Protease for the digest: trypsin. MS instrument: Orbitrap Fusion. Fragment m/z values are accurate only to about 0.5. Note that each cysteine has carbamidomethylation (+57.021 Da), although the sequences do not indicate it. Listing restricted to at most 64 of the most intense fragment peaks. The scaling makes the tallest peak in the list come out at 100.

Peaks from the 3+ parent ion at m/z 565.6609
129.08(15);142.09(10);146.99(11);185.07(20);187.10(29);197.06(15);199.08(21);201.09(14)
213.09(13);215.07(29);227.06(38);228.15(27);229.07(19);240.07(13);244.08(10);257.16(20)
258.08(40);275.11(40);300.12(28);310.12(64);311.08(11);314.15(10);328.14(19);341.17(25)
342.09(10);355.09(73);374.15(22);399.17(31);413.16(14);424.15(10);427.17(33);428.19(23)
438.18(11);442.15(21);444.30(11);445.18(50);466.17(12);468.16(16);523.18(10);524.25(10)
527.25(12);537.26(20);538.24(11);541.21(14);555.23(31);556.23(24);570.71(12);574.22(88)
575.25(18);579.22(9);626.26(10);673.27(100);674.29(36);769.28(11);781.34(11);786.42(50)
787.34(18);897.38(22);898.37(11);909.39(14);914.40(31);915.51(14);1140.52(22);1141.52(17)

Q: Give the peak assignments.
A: 146.99 -> y1; 275.11 -> y2; 374.15 -> y3; 445.18 -> y4; 574.22 -> y5; 673.27 -> y6; 786.42 -> y7; 914.40 -> y8; 1140.52 -> y10; 570.71 -> y10 2+; 215.07 -> b2; 328.14 -> b3; 427.17 -> b4; 555.23 -> b5; 781.34 -> b7; 909.39 -> b8; 258.08 -> y2-NH3; 897.38 -> y8-NH3; 197.06 -> b2-H2O; 310.12 -> b3-H2O; 537.26 -> b5-H2O; 187.10 -> a2; 300.12 -> a3; 399.17 -> a4; 527.25 -> a5; 575.25 -> y5 13C; 674.29 -> y6 13C; 787.34 -> y7 13C; 898.37 -> y8-NH3 13C; 915.51 -> y8 13C; 1141.52 -> y10 13C

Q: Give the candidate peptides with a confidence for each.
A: LTIVQPEQIVEAVQK
Confidence: very high, 99%

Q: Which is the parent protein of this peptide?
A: Transketolase, central region (Tery_5078, Q10UU3), residues 307 to 321.

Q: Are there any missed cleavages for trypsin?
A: None were missed.

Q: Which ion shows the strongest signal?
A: m/z 673.27 is y6: the last 6 residues (VEAVQK), charge 1+.

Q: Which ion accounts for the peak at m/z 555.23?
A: Ion b5 is the peak at m/z 555.23: the first 5 residues (LTIVQ), charge 1+.